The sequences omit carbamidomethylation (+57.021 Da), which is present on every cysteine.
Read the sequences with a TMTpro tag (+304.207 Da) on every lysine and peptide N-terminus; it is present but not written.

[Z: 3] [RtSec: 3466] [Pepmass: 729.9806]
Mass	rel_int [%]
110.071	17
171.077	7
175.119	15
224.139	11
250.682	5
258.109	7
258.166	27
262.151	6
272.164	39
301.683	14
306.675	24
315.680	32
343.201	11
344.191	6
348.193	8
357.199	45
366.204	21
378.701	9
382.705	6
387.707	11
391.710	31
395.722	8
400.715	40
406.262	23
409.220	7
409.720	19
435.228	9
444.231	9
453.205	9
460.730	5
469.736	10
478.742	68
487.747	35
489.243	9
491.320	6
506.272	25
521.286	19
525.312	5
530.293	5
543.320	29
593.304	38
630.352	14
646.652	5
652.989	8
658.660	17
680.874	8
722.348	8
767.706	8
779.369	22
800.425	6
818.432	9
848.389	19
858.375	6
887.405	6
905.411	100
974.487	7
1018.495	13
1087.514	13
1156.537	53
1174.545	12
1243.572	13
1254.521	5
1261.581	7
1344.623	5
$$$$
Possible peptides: {"THSTSS(+79.97)SIGS(+79.97)GESPFSR": "65%", "THSTSSS(+79.97)IGS(+79.97)GESPFSR": "20%", "THSTS(+79.97)SSIGS(+79.97)GESPFSR": "5%"}
These differ only in where the modification sits.
Interpreted peaks under the best match:
175.119,y1
262.151,y2
409.220,y3
506.272,y4
593.304,y5
722.348,y6
779.369,y7
406.262,b1
543.320,b2
272.164,b2^2+
630.352,b3
315.680,b3^2+
366.204,b4^2+
818.432,b5
409.720,b5^2+
489.243,y4-NH3
848.389,y8-H3PO4
905.411,y9-H3PO4
453.205,y9-H3PO4^2+
1018.495,y10-H3PO4
525.312,b2-H2O
306.675,b3-H2O^2+
357.199,b4-H2O^2+
800.425,b5-H2O
400.715,b5-H2O^2+
444.231,b6-H3PO4^2+
974.487,b7-H3PO4
487.747,b7-H3PO4^2+
110.071,Imm-H

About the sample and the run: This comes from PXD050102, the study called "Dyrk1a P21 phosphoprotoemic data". Sample origin: Mus musculus. The sample: material: whole brain; time: postnatal day 21; extract: phosphopeptide immunoaffinity enrichment. The peptides result from digestion with trypsin. The spectra come from Orbitrap Fusion, and fragmentation was by HCD.